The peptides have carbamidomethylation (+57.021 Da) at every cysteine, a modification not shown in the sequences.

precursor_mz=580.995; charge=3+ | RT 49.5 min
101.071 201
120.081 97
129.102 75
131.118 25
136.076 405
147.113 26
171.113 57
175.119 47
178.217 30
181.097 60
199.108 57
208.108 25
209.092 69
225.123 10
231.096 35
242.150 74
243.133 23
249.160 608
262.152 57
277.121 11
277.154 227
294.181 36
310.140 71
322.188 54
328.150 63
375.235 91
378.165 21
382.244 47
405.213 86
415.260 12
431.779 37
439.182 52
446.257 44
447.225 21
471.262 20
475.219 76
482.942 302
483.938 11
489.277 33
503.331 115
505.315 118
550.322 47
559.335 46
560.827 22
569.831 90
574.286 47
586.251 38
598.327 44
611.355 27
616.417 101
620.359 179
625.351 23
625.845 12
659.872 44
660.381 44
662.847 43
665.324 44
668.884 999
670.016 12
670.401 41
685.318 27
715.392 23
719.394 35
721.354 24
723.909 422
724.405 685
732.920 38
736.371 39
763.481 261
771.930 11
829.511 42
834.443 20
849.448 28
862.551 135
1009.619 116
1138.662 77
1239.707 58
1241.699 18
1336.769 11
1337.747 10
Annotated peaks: imm Q = 101.07; imm F = 120.08; imm Y = 136.08; PT-CO internal = 171.11; y1 = 175.12; PT-H2O internal = 181.10; PT internal = 199.11; TE internal = 231.10; LQ internal = 242.15; a2 = 249.16; y2 = 262.15; EF internal = 277.12; b2 = 277.15; PTE-H2O internal = 310.14; PTE internal = 328.15; y3 = 375.24; TEF internal = 378.17; y6 2+ = 382.24; b3 = 405.21; y7 2+ = 431.78; y11 3+ = 446.26; PTEF internal = 475.22; y4 = 503.33; y8 2+ = 505.32; y9-H2O 2+ = 560.83; y9 2+ = 569.83; PTEFV internal = 574.29; y10-H2O 2+ = 611.36; y5 = 616.42; y10 2+ = 620.36; y11-H2O 2+ = 659.87; y11-H2O 2+ M+1 = 660.38; y11 2+ = 668.88; PTEFVF internal = 721.35; y12-H2O 2+ = 723.91; y12-NH3 2+ = 724.41; y12 2+ = 732.92; y6 = 763.48; y7 = 862.55; y8 = 1009.62; y9 = 1138.66; y10 = 1239.71; y11 = 1336.77
Leading candidate: YLQPTEFVFLKISR
Estimated confidence: almost certain
Could also be: none
Elemental formula: C84H129N19O21 | Matched intensity: 81%

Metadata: Experimental condition: run type: standard; material: synthetic tryptic peptide pool. Fragmentation was carried out by HCD, with Orbitrap Fusion ETD as the instrument. These are synthetic peptides, not a digest.